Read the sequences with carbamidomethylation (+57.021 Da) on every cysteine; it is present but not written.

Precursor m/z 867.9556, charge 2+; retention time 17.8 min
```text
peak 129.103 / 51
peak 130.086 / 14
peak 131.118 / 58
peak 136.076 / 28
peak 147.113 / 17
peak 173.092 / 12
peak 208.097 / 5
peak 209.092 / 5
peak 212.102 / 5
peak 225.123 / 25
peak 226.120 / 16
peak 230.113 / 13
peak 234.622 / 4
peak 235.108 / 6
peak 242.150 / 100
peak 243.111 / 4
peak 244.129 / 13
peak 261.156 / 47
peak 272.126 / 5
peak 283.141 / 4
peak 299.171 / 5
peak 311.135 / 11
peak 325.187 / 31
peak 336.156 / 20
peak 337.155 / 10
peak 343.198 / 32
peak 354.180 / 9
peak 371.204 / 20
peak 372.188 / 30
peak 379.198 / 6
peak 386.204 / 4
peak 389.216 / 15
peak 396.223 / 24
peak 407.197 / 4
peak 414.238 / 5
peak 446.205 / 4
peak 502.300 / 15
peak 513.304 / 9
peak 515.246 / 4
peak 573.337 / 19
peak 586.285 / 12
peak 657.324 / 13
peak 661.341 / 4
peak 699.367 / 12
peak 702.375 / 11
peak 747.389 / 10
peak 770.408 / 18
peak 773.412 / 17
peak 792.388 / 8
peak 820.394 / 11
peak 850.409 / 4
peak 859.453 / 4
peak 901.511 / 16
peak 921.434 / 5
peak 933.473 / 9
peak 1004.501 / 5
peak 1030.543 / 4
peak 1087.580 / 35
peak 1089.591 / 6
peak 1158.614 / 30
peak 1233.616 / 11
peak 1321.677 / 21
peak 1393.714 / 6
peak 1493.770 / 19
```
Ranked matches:
#1 LQTAYAGEKAEAIQNK: confident, 99%
Molecular formula: C75H123N21O26; Monoisotopic mass: 1733.8948 Da; Precursor error: +1.1 ppm; Explained intensity: 74%; Residues the ladder does not order: L1-Q2
Labelled peaks:
129.103  y1-H2O
130.086  y1-NH3
136.076  immonium Y
147.113  y1
173.092  int TA
212.102  int QT-H2O
225.123  b2-NH3
230.113  int QT
235.108  int AY
242.150  b2
243.111  int QN
244.129  y2-NH3
261.156  y2
272.126  int AEA
325.187  b3-H2O
336.156  int TAY
343.198  b3
371.204  y3-H2O
372.188  y3-NH3
386.204  int AGEK
389.216  y3
396.223  b4-H2O
414.238  b4
502.300  y4
573.337  y5
661.341  y12 2+
702.375  y6
747.389  y14 2+
773.412  y7
859.453  p-NH3 2+
901.511  y8
1030.543  y9
1087.580  y10
1158.614  y11
1233.616  b12
1321.677  y12
1493.770  y14

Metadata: The sample originates from Homo sapiens. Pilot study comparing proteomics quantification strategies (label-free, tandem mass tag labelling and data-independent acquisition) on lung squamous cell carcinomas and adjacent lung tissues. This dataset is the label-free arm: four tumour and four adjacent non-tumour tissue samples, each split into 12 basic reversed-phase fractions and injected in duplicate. Proteins were proteolysed with trypsin. These are HCD spectra.